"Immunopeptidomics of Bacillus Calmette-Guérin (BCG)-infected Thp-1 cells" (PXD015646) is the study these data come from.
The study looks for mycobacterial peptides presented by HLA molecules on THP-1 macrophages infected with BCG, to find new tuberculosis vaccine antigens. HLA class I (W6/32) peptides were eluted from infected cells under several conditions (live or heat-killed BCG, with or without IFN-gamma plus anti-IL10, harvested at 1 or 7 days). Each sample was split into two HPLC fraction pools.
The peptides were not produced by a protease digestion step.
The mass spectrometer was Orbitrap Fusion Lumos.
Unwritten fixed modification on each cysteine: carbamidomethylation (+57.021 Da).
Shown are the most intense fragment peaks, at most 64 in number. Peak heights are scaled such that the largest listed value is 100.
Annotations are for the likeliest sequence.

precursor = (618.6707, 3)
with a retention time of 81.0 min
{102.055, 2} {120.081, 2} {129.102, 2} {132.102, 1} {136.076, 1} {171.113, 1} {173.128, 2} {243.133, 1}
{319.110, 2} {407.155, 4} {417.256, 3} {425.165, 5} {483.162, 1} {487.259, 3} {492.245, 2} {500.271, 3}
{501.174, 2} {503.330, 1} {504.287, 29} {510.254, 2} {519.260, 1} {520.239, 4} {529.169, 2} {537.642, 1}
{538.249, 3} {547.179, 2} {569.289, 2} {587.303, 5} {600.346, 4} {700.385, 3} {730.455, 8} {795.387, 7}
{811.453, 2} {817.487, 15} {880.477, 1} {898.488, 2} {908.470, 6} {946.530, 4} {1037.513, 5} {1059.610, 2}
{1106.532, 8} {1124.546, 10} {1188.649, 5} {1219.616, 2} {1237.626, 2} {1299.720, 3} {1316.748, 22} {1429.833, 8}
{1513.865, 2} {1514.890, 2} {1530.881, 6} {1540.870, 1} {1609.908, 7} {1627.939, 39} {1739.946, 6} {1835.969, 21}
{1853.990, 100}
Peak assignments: 102.055 imm E, 243.133 int. EL, 407.155 b4-H2O, 417.256 y3, 425.165 b4, 487.259 y4-NH3, 500.271 int. KELE, 504.287 y4, 510.254 b9-H2O++, 519.260 b9++, 520.239 b5-H2O, 538.249 b5, 600.346 y5-NH3, 730.455 y6, 795.387 b7, 817.487 y7, 880.477 a8, 908.470 b8, 946.530 y8, 1037.513 b9, 1059.610 y9, 1106.532 b10-H2O, 1124.546 b10, 1188.649 y10, 1219.616 b11-H2O, 1237.626 b11, 1299.720 y11-NH3, 1316.748 y11, 1429.833 y12, 1513.865 y13-NH3, 1530.881 y13, 1609.908 y14-H2O, 1627.939 y14, 1853.990 p
Peptide matches:
- [Gln->pyro-Glu]-QDPTIKELESIISKRN (confidence 99%)
Elemental formula: C80H136N22O28; Calculated mass: 1852.9894 Da; Mass error: +0.4 ppm; Intensity explained: 83%; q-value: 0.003; Protein: ADP-ribosyl cyclase/cyclic ADP-ribose hydrolase 1 (CD38, P28907); Protein positions: 255-270; Precursor neutral mass: 1852.990 Da; Stretches of unproven order: Q1-D2, K14-N16